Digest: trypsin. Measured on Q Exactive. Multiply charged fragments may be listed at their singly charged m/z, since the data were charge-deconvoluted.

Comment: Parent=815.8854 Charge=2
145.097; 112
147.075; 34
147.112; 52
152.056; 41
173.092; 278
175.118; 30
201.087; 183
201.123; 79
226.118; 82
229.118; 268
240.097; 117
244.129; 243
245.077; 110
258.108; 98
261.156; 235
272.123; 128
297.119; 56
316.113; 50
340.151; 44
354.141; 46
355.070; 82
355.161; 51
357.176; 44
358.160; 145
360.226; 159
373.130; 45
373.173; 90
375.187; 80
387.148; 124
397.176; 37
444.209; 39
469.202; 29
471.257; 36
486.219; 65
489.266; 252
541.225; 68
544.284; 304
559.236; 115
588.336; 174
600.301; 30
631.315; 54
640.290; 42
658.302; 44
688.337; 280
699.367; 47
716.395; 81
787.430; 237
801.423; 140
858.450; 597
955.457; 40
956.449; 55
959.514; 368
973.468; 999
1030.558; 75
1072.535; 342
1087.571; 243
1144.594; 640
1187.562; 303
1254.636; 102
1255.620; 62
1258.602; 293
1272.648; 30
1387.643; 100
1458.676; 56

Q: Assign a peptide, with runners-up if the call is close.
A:
  TAAEADVN[Deamidated]GLGSPSANR (almost certain, 99%)

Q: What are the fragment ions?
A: 175.12 -> y1; 544.28 -> y5; 631.32 -> y6; 688.34 -> y7; 801.42 -> y8; 858.45 -> y9; 973.47 -> y10; 1072.54 -> y11; 1187.56 -> y12; 1258.60 -> y13; 1387.64 -> y14; 1458.68 -> y15; 173.09 -> b2; 244.13 -> b3; 373.17 -> b4; 444.21 -> b5; 559.24 -> b6; 658.30 -> b7; 955.46 -> y10-H2O; 956.45 -> y10-NH3; 226.12 -> b3-H2O; 355.16 -> b4-H2O; 541.23 -> b6-H2O; 640.29 -> b7-H2O; 145.10 -> a2; 201.09 -> internal AE; 272.12 -> internal AAE; 316.11 -> internal EAD; 387.15 -> internal AEAD

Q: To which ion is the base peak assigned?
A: Peak at m/z 973.468, assigned y10: the last 10 residues (NGLGSPSANR), charge 1+.